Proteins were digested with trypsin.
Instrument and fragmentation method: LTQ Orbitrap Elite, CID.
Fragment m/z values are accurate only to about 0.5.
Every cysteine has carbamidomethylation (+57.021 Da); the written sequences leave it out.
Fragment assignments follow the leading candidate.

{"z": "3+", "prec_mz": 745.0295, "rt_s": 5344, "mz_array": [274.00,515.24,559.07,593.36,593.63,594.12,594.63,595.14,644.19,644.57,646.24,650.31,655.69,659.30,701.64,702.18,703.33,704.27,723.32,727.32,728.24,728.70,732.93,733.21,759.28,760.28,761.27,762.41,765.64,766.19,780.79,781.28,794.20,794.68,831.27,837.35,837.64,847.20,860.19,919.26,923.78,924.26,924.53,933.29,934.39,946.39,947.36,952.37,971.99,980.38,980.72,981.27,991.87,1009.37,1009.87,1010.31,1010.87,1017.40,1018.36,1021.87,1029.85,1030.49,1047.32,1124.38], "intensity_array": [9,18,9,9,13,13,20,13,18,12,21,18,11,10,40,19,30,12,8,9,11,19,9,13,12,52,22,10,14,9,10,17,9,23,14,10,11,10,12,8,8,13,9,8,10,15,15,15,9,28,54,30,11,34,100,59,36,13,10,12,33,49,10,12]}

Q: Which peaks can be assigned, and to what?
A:
| m/z | ion |
|---|---|
| 274.00 | y2 |
| 515.24 | y4 |
| 646.24 | y5 |
| 703.33 | y6 |
| 760.28 | y7 |
| 831.27 | y8 |
| 946.39 | y9 |
| 1017.40 | y10 |
| 934.39 | y17++ |
| 991.87 | y18++ |
| 644.19 | b11++ |
| 701.64 | b12++ |
| 794.20 | b15++ |
| 923.78 | b17++ |
| 980.72 | b18++ |
| 1029.85 | b19++ |
| 704.27 | y6 iso1 |
| 761.27 | y7 iso1 |
| 1018.36 | y10 iso1 |

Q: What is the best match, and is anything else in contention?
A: YSDVQLEHMLADAGGMQLVR
Estimated confidence: very high, 99%
Alternatives: none found

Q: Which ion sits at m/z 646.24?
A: m/z 646.24 is identified as y5, representing the last 5 residues (MQLVR), charge 1+.

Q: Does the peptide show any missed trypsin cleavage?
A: The peptide contains none.

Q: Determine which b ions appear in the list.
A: b11, b12, b15, b17, b18 and b19.

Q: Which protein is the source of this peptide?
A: 3-isopropylmalate dehydrogenase (leuB, A0A179BKG1, Rhizobium leguminosarum), residues 215 to 234; it is shared, with other genes numbering 1.